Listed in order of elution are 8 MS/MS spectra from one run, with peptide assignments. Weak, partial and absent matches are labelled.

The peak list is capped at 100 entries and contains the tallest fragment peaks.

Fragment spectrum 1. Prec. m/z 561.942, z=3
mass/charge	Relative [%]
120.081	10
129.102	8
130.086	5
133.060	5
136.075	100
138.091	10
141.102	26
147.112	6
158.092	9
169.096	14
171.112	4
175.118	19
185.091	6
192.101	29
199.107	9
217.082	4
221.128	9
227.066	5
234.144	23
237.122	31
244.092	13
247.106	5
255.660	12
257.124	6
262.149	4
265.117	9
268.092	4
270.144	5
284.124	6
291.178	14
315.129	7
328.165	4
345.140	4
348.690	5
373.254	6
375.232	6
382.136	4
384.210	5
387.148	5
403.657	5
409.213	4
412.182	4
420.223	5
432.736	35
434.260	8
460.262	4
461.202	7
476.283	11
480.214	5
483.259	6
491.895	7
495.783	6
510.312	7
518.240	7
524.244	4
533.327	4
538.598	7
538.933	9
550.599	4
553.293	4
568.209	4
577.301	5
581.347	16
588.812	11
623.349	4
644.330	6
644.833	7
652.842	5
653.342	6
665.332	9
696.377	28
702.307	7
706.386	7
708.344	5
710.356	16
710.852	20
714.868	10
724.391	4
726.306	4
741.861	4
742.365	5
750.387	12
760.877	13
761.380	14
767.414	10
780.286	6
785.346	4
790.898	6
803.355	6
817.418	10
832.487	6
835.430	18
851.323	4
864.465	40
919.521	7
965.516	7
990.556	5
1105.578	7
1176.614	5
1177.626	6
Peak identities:
- 147.112: y1
- 234.144: y2
- 434.260: y4
- 533.327: y5
- 832.487: y8
- 919.521: y9
- 460.262: y9^2
- 990.556: y10
- 495.783: y10^2
- 1105.578: y11
- 553.293: y11^2
- 1176.614: y12
- 588.812: y12^2
- 652.842: y13^2
- 710.356: y14^2
- 760.877: y15^2
- 265.117: b2
- 129.102: y1-H2O
- 130.086: y1-NH3
- 644.330: y13-NH3^2
- 247.106: b2-H2O
- 237.122: a2
- 315.129: int(DQA)
- 345.140: int(TDQ)
- 136.075: imm(Y)
- 644.833: y13-NH3^2+i
- 653.342: y13^2+i
- 710.852: y14^2+i
- 761.380: y15^2+i
- 1177.626: y12+i
Matches:
1. YTDQADASGNKVTVSK, very high, 99%
Bonds covered: 12 of 15

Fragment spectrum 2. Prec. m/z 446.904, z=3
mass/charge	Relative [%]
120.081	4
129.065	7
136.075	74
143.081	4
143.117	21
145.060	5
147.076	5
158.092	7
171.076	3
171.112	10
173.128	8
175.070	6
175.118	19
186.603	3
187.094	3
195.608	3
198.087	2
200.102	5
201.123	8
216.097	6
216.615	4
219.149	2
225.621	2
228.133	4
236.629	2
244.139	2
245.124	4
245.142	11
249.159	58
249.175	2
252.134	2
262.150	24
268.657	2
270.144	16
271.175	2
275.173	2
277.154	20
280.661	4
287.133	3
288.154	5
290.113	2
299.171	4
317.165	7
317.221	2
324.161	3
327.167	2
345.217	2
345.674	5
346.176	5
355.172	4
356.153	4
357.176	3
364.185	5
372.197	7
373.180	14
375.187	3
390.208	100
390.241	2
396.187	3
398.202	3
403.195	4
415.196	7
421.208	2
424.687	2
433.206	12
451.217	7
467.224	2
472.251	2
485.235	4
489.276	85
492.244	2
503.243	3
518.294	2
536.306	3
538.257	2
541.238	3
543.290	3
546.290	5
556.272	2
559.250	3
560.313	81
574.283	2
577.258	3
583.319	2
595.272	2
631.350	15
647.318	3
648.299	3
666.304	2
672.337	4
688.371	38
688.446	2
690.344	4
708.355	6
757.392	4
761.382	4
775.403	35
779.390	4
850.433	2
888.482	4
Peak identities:
- 175.118: y1
- 262.150: y2
- 390.208: y3
- 195.608: y3^2
- 489.276: y4
- 245.142: y4^2
- 560.313: y5
- 280.661: y5^2
- 631.350: y6
- 688.371: y7
- 775.403: y8
- 888.482: y9
- 277.154: b2
- 364.185: b3
- 451.217: b4
- 708.355: b7
- 779.390: b8
- 850.433: b9
- 158.092: y1-NH3
- 244.139: y2-H2O
- 245.124: y2-NH3
- 372.197: y3-H2O
- 373.180: y3-NH3
- 186.603: y3-H2O^2
- 187.094: y3-NH3^2
- 472.251: y4-NH3
- 236.629: y4-NH3^2
- 543.290: y5-NH3
- 757.392: y8-H2O
- 346.176: b3-H2O
- 433.206: b4-H2O
- 546.290: b5-H2O
- 690.344: b7-H2O
- 761.382: b8-H2O
- 249.159: a2
- 129.065: int(GA)
- 143.081: int(AA)
- 143.117: int(AV-CO)
- 145.060: int(SG)
- 147.076: int(SS-CO)
- 171.112: int(AV)
- 173.128: int(IS-CO)
- 175.070: int(SS)
- 198.087: int(QS-H2O)
- 200.102: int(GAA)
- 201.123: int(IS)
- 216.097: int(QS)
- 228.133: int(VQ)
- 270.144: int(ISS-H2O)
- 287.133: int(SGAA)
- 288.154: int(ISS)
- 299.171: int(AVQ)
- 375.187: int(SSLS)
- 136.075: imm(Y)
Matches:
1. YISSLSGAAVQSR, very high, 99%
Bonds covered: 11 of 12

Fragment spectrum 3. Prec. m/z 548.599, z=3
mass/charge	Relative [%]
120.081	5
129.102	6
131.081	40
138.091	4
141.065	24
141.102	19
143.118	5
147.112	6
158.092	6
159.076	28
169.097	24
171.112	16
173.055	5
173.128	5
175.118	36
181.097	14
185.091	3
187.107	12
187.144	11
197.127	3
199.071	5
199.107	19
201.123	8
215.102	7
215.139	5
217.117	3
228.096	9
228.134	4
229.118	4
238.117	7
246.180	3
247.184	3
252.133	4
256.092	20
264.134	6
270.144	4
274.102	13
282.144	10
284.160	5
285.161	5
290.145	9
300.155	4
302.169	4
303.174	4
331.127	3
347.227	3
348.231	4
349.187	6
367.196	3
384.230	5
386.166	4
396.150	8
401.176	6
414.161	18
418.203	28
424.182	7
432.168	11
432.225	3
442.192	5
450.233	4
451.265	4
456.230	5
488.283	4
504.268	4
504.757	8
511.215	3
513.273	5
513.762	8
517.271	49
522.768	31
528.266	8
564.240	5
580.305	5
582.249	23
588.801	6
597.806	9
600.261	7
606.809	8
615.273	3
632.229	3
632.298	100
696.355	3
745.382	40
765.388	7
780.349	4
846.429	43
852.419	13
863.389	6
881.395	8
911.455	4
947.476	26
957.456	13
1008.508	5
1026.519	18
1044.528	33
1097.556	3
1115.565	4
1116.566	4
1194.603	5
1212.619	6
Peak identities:
- 175.118: y1
- 290.145: y2
- 418.203: y3
- 517.271: y4
- 632.298: y5
- 745.382: y6
- 846.429: y7
- 947.476: y8
- 1044.528: y9
- 522.768: y9^2
- 1115.565: y10
- 1212.619: y11
- 606.809: y11^2
- 159.076: b2
- 274.102: b3
- 331.127: b4
- 432.168: b5
- 600.261: b7
- 158.092: y1-NH3
- 401.176: y3-NH3
- 615.273: y5-NH3
- 1026.519: y9-H2O
- 513.762: y9-H2O^2
- 1097.556: y10-H2O
- 1194.603: y11-H2O
- 597.806: y11-H2O^2
- 141.065: b2-H2O
- 256.092: b3-H2O
- 414.161: b5-H2O
- 511.215: b6-H2O
- 582.249: b7-H2O
- 780.349: b9-H2O
- 881.395: b10-H2O
- 131.081: a2
- 141.102: int(PA-CO)
- 169.097: int(PA)
- 171.112: int(TP-CO)
- 173.055: int(DG)
- 181.097: int(TP-H2O)
- 187.107: int(DV-CO)
- 187.144: int(TL-CO)
- 197.127: int(TL-H2O)
- 199.107: int(TP)
- 201.123: int(LD-CO)
- 215.102: int(DV)
- 215.139: int(TL)
- 228.134: int(VQ)
- 229.118: int(LD)
- 252.133: int(TPA-H2O)
- 270.144: int(TPA)
- 282.144: int(PTT-H2O)
- 300.155: int(PTT)
- 367.196: int(TPAP)
- 528.266: int(PTTLD)
- 1116.566: y10+i
Matches:
1. GTDGTPAPTTLDVQDR, very high, 99%
Bonds covered: 14 of 15

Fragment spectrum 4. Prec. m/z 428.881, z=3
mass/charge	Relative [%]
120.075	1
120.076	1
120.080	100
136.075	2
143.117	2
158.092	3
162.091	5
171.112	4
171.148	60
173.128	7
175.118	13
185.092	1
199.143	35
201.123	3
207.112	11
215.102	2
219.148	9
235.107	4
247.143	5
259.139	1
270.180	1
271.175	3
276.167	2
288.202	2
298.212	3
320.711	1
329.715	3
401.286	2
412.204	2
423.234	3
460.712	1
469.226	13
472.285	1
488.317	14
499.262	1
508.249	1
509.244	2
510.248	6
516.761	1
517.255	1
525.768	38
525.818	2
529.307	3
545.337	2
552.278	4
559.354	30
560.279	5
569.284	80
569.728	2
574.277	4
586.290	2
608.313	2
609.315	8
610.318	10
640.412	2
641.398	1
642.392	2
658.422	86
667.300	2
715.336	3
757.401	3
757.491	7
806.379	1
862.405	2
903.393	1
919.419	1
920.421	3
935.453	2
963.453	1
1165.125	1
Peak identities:
- 175.118: y1
- 276.167: y2
- 423.234: y3
- 552.278: y4
- 667.300: y5
- 412.204: y6^2
- 469.226: y7^2
- 525.768: y8^2
- 569.284: y9^2
- 235.107: b2
- 862.405: b7
- 158.092: y1-NH3
- 259.139: y2-NH3
- 806.379: y6-NH3
- 920.421: y7-NH3
- 460.712: y7-NH3^2
- 516.761: y8-H2O^2
- 517.255: y8-NH3^2
- 560.279: y9-H2O^2
- 207.112: a2
- 173.128: int(SL-CO)
- 201.123: int(SL)
- 499.262: int(LNRD)
- 120.080: imm(F)
Matches:
1. FSLNRDEFTR, very high, 99%
Bonds covered: 9 of 9

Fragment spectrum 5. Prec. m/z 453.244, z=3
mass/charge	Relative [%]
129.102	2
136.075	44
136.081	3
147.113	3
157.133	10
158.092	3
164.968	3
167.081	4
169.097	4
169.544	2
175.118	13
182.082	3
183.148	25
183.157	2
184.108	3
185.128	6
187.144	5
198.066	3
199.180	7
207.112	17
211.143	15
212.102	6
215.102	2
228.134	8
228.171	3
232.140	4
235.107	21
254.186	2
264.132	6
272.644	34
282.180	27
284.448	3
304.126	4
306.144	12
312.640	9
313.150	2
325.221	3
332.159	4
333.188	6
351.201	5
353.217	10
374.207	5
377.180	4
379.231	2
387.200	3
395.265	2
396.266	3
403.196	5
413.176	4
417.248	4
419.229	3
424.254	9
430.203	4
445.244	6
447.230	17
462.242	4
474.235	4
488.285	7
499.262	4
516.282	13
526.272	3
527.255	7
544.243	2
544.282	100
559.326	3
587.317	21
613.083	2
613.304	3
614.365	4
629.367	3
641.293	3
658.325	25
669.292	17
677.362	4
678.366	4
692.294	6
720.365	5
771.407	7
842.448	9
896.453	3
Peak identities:
- 175.118: y1
- 232.140: y2
- 333.188: y3
- 447.230: y4
- 544.282: y5
- 272.644: y5^2
- 658.325: y6
- 771.407: y7
- 842.448: y8
- 235.107: b2
- 306.144: b3
- 403.196: b4
- 516.282: b5
- 587.317: b6
- 158.092: y1-NH3
- 430.203: y4-NH3
- 526.272: y5-H2O
- 527.255: y5-NH3
- 264.132: y5-NH3^2
- 641.293: y6-NH3
- 207.112: a2
- 488.285: a5
- 559.326: a6
- 157.133: int(IA-CO)
- 169.097: int(AP)
- 183.148: int(PI-CO)
- 184.108: int(NP-CO)
- 185.128: int(IA)
- 211.143: int(PI)
- 212.102: int(NP)
- 228.134: int(LN)
- 282.180: int(API)
- 313.150: int(PNT)
- 353.217: int(AAPI)
- 395.265: int(PIAL)
- 136.075: imm(Y)
Matches:
1. YAAPIALNPNTGR, very high, 99%
Bonds covered: 11 of 12

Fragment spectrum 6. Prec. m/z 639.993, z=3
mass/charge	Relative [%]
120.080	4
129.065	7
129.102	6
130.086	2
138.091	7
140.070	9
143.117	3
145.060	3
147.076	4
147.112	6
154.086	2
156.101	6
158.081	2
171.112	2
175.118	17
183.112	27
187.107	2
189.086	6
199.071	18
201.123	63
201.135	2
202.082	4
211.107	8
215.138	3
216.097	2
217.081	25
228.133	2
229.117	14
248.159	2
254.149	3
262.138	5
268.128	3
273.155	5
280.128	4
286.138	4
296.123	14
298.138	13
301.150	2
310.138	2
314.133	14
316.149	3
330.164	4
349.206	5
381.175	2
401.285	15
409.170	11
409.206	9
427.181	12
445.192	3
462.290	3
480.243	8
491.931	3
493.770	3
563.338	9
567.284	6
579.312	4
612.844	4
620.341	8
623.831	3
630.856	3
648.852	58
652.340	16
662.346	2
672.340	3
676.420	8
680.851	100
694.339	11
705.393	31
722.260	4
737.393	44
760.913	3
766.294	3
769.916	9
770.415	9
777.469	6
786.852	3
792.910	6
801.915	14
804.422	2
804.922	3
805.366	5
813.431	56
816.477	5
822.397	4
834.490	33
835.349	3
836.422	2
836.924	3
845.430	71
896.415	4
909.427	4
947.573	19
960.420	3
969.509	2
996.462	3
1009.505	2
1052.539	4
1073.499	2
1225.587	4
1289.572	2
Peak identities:
- 175.118: y1
- 401.285: y3
- 493.770: y8^2
- 567.284: y9^2
- 623.831: y10^2
- 652.340: y11^2
- 680.851: y12^2
- 737.393: y13^2
- 801.915: y14^2
- 845.430: y15^2
- 229.117: b2
- 316.149: b3
- 445.192: b4
- 969.509: y8-NH3
- 620.341: y11-CH4SO^2
- 648.852: y12-CH4SO^2
- 672.340: y12-NH3^2
- 705.393: y13-CH4SO^2
- 769.916: y14-CH4SO^2
- 792.910: y14-H2O^2
- 813.431: y15-CH4SO^2
- 836.422: y15-H2O^2
- 836.924: y15-NH3^2
- 211.107: b2-H2O
- 298.138: b3-H2O
- 427.181: b4-H2O
- 201.123: a2
- 143.117: int(LG-CO)
- 171.112: int(LG)
- 187.107: int(VS)
- 189.086: int(SE-CO)
- 199.071: int(SE-H2O)
- 217.081: int(SE)
- 228.133: int(LGG)
- 330.164: int(SEL)
- 770.415: y14-CH4SO^2+i
Matches:
1. EVSELGGLM[+15.9949]ANREDILR, very high, 99%
Bonds covered: 10 of 16

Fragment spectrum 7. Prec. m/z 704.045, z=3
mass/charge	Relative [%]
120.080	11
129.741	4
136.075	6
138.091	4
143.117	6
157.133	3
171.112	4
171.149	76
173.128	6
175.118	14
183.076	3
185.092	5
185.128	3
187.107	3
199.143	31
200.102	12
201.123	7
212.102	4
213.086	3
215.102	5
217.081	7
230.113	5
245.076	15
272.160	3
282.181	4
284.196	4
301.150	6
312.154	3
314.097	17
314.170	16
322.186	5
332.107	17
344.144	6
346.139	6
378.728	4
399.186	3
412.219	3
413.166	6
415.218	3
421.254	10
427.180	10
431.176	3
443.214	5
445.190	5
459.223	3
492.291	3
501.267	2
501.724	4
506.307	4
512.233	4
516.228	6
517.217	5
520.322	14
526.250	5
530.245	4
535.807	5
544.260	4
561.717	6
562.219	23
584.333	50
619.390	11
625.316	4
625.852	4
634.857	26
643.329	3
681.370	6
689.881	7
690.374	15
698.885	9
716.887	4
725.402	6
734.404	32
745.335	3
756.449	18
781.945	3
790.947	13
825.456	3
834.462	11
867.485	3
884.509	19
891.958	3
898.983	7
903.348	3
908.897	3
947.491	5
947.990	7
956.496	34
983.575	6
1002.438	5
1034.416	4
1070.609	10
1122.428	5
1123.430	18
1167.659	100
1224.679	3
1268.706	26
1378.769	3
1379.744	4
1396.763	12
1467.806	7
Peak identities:
- 175.118: y1
- 322.186: y2
- 421.254: y3
- 520.322: y4
- 619.390: y5
- 756.449: y6
- 378.728: y6^2
- 884.509: y7
- 983.575: y8
- 492.291: y8^2
- 1070.609: y9
- 535.807: y9^2
- 1167.659: y10
- 584.333: y10^2
- 1268.706: y11
- 634.857: y11^2
- 1396.763: y12
- 698.885: y12^2
- 1467.806: y13
- 734.404: y13^2
- 790.947: y14^2
- 834.462: y15^2
- 898.983: y16^2
- 956.496: y17^2
- 199.143: b2
- 314.170: b3
- 443.214: b4
- 530.245: b5
- 643.329: b6
- 867.485: y7-NH3
- 625.852: y11-H2O^2
- 1379.744: y12-NH3
- 689.881: y12-H2O^2
- 690.374: y12-NH3^2
- 725.402: y13-H2O^2
- 781.945: y14-H2O^2
- 825.456: y15-H2O^2
- 947.491: y17-H2O^2
- 947.990: y17-NH3^2
- 512.233: b5-H2O
- 625.316: b6-H2O
- 171.149: a2
- 415.218: a4
- 157.133: int(LA-CO)
- 173.128: int(SL-CO)
- 185.092: int(PS)
- 185.128: int(LA)
- 187.107: int(SV)
- 200.102: int(AQ)
- 201.123: int(SL)
- 212.102: int(QT-H2O)
- 215.102: int(VD)
- 217.081: int(ES)
- 230.113: int(QT)
- 245.076: int(DE)
- 272.160: int(SLA)
- 301.150: int(AQT)
- 314.097: int(DES-H2O)
- 332.107: int(DES)
- 344.144: int(VDE)
- 412.219: int(PSVQ)
- 431.176: int(VDES)
- 445.190: int(DESL)
- 120.080: imm(F)
Matches:
1. VVDESLAQTPSVQHVVVFR, very high, 99%
Bonds covered: 17 of 18

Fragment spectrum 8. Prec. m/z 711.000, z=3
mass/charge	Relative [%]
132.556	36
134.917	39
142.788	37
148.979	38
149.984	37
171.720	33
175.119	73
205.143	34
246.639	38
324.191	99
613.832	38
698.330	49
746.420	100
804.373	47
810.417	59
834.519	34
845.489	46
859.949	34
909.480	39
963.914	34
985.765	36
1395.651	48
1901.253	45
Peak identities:
- 175.119: y1
- 810.417: y6
- 909.480: y7
- 324.191: b3
- 746.420: y6-CH4SO
- 845.489: y7-CH4SO
Matches:
1. [-17.0265]-QVLSNPDPNNC[+57.0215]VFM[+15.9949]LIDR, low, 60%

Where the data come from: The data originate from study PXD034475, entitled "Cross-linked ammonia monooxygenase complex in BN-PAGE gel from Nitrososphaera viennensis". The sample is from Nitrososphaera viennensis EN76. The sample: strain: EN76; material: membrane protein complex (ammonia monooxygenase band); treatment: DSSO cross-linking; medium: freshwater medium with ammonium chloride and pyruvate, continuous culture; extract: DDM membrane extract, BN-PAGE band 7. enzyme=trypsin. Spectra were acquired by HCD fragmentation; the instrument was Q Exactive HF.